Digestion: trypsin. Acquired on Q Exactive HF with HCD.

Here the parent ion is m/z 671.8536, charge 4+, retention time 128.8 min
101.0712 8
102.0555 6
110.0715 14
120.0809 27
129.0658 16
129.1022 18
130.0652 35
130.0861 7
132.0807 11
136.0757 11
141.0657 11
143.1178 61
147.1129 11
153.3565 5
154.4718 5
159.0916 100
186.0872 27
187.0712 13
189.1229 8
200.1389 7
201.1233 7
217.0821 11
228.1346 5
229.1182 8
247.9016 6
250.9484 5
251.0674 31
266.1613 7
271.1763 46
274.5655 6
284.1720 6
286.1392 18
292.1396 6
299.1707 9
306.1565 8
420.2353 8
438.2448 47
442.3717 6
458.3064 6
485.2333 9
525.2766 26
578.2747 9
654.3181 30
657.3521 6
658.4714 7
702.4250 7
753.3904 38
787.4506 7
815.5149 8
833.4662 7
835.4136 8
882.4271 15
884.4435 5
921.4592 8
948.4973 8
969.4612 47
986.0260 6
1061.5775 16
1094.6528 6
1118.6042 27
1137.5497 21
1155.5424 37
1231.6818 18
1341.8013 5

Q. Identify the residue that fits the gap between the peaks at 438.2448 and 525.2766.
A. The spacing comes out at 87.0318. That corresponds to serine (S), residue mass 87.0320.

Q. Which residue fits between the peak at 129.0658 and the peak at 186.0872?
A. The spacing of 57.0214 matches glycine (G), whose residue mass is 57.0215.

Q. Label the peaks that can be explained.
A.
147.11	y1 +K
284.17	y2 +H
438.24	y4 +PG
525.28	y5 +S
654.32	y6 +E
753.39	y7 +V
882.43	y8 +E
969.46	y9 +S
1155.54	y10 +W
578.27	y10++
657.35	y18+++
129.07	b2 +AG
186.09	b3 +G
299.17	b4 +I
485.23	b6 +GE
129.10	y1-H2O
130.09	y1-NH3
266.16	y2-H2O
420.24	y4-H2O
101.07	a2
271.18	a4
187.07	internal GE
201.12	internal EV-CO
217.08	internal SE
228.13	internal GGI
229.12	internal EV
286.14	internal GEV
292.14	internal PGH
306.16	internal PAH
102.06	E immonium
110.07	H immonium
159.09	W immonium

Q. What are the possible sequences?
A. AGGIGEVMPAHILLGIWSEVESPGHK
Probability: 0.99

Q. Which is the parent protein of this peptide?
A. ATP-dependent Clp protease ATP-binding subunit CLPT2, chloroplastic (CLPT2, Q8GW78, Arabidopsis thaliana), residues 189 to 214 (not unique: other genes encoding it, 4).

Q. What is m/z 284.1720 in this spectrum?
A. The peak at m/z 284.1720 is assigned to y2, which represents the last 2 residues (HK), charge 1+.

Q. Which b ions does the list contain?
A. b2, b3, b4 and b6.

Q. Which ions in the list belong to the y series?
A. y1, y2, y4, y5, y6, y7, y8, y9, y10 and y18.